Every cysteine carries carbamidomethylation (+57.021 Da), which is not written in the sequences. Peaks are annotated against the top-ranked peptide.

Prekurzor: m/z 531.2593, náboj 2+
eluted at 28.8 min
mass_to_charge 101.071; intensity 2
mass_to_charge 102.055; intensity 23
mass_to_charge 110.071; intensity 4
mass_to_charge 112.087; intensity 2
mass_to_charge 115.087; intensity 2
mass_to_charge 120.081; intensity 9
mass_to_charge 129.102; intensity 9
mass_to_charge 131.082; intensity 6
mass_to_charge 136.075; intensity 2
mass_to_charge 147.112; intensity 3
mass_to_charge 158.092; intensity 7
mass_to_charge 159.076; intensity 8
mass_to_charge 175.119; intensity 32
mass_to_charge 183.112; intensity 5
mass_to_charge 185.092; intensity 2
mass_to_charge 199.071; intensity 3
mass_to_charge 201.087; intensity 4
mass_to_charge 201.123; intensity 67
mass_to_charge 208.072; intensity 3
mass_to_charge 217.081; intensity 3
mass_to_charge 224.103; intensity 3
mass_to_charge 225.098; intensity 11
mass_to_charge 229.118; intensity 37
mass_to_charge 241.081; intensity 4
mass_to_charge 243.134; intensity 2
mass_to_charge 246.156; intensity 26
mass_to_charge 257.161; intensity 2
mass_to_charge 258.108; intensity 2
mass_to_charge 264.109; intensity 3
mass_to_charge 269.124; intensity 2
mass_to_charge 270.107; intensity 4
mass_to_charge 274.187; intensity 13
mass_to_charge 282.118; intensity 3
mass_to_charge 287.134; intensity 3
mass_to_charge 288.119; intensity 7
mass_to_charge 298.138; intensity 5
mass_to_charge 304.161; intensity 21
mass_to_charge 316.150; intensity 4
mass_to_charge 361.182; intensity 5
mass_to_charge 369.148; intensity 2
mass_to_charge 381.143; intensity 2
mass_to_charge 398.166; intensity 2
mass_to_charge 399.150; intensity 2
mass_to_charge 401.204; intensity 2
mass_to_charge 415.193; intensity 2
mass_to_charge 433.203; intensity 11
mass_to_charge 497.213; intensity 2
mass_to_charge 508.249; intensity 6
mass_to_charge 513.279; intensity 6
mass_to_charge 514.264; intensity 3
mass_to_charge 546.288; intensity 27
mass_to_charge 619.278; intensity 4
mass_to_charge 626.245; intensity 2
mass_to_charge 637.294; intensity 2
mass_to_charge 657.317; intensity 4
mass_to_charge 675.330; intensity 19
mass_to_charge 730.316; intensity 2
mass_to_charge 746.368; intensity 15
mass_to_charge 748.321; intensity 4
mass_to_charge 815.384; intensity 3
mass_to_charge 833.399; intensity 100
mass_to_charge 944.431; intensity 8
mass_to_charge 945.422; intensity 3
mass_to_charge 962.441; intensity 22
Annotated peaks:
175.119 y1
304.161 y2
433.203 y3
546.288 y4
675.330 y5
746.368 y6
833.399 y7
962.441 y8
229.118 b2
316.150 b3
158.092 y1-17
287.134 y2-17
415.193 y3-18
657.317 y5-18
815.384 y7-18
944.431 y8-18
945.422 y8-17
298.138 b3-18
201.123 a2
131.082 internal SA-28
159.076 internal SA
199.071 internal ES-18
201.087 internal AE
217.081 internal ES
243.134 internal EI
270.107 internal ESA-18
288.119 internal ESA
401.204 internal SAEI
102.055 immonium E
112.087 immonium R-17
Best match: VESAEIEER (confidence 0.99)
Modifications: none | Chemical formula: C43H72N12O19 | Theoretical neutral mass: 1060.5037 Da | Precursor mass error: +0.4 ppm | Share of listed intensity explained: 75% | Bond coverage: 8 of 8 | Protein match: GA-binding protein subunit beta-1 (GABPB1, Q06547) | Residues: 339-347 | Organism: Homo sapiens | Neutral mass: 1060.504 Da | Stretches of unproven order: none

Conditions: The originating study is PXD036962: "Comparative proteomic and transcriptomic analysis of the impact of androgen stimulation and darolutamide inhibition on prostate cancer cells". Organism: Homo sapiens. The sample: strain: VCaP; material: prostate cancer cell line. Cleavage enzyme: trypsin. For these measurements the instrument was Q Exactive Plus and fragmentation was done by HCD.